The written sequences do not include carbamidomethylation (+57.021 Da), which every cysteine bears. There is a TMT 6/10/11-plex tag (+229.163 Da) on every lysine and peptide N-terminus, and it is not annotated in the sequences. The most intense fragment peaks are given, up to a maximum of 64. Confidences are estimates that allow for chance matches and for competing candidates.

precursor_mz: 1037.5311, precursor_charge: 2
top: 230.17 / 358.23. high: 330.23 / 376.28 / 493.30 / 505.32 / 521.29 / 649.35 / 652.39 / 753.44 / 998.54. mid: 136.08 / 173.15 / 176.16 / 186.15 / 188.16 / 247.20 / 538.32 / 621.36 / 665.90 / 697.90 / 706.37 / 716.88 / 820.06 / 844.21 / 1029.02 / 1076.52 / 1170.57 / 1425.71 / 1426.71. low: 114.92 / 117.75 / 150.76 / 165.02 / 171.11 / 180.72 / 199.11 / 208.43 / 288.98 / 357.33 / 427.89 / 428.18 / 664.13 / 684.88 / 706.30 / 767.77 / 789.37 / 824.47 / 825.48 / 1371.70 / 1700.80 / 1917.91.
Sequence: QYQGPTGDSSATFEK (0.99)
Modified residues: only the fixed ones; Calculated monoisotopic mass: 2073.0420 Da; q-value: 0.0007; From protein: Neutral amino acid transporter B(0) (Slc1a5, P51912); Position in protein: 535-549; Order not fixed by the main ion series: P5-T6, G7-D8
Peak assignments:
* 136.08 = immonium Y
* 171.11 = internal PT-CO
* 199.11 = internal PT
* 230.17 = tag ion
* 330.23 = a1
* 358.23 = b1
* 376.28 = y1
* 493.30 = a2
* 505.32 = y2
* 521.29 = b2
* 621.36 = a3
* 649.35 = b3
* 652.39 = y3
* 706.37 = b4
* 753.44 = y4
* 824.47 = y5
* 825.48 = y5+i
* 998.54 = y7
* 1029.02 = parent-NH3^2
* 1076.52 = b8
* 1170.57 = y9
* 1425.71 = y12
* 1426.71 = y12+i

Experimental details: The sample is from Mus musculus. The sample: strain: C57BL/6 background; material: tibialis anterior muscle; health: mixed: healthy and Duchenne muscular dystrophy models; multiplexed genotypes: wild type, mdx, mdx52 (3 mice each); fraction: IEF fraction 41. Peptides were produced with trypsin as the protease. For these measurements the instrument was Q Exactive and fragmentation was done by HCD.